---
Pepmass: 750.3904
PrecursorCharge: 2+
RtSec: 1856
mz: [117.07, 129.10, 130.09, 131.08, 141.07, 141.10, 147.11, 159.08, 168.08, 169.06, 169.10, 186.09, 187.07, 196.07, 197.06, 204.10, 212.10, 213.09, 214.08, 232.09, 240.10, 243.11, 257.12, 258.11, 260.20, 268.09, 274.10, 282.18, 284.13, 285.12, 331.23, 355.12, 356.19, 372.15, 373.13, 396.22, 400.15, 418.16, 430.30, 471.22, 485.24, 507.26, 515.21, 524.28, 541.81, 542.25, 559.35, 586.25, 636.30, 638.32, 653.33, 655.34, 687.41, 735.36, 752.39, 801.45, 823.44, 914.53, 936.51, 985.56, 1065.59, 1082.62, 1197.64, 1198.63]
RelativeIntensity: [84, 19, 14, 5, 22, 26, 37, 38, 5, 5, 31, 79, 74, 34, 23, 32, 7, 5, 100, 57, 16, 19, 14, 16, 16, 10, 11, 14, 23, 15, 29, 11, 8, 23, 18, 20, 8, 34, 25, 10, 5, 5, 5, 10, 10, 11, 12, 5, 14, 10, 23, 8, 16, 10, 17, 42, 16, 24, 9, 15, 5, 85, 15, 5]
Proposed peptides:
1. [Carbamidomethyl]-SSADPALNQEVALK - 70%
2. something unlisted - 30%
Measured neutral mass: 1498.766 Da
Peak identities: 117.07 = a1, 129.10 = y1-H2O, 130.09 = y1-NH3, 131.08 = int. SA-CO, 141.07 = int. SA-H2O, 141.10 = int. PA-CO, 147.11 = y1, 159.08 = int. SA, 169.10 = int. PA, 187.07 = int. AD, 204.10 = a2, 213.09 = int. DP, 214.08 = b2-H2O, 232.09 = b2, 240.10 = int. QE-H2O, 243.11 = int. NQ, 258.11 = int. QE, 260.20 = y2, 274.10 = int. SAD, 282.18 = int. PAL, 284.13 = int. ADP, 285.12 = b3-H2O, 331.23 = y3, 356.19 = int. LNQ, 372.15 = int. NQE, 396.22 = int. PALN, 400.15 = b4-H2O, 418.16 = b4, 430.30 = y4, 471.22 = int. NQEV, 485.24 = int. LNQE, 515.21 = b5, 524.28 = int. PALNQ, 541.81 = y10++, 559.35 = y5, 586.25 = b6, 653.33 = int. PALNQE, 687.41 = y6, 801.45 = y7, 914.53 = y8, 985.56 = y9, 1065.59 = y10-NH3, 1082.62 = y10, 1197.64 = y11

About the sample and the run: The sample was taken from Homo sapiens. Sample details: material: in vitro kinase reaction (recombinant GST-HIF1a); treatment: kinase: PLK1 K82R (kinase-dead control). The proteins underwent trypsin digestion. Spectra were recorded on Q Exactive using HCD fragmentation.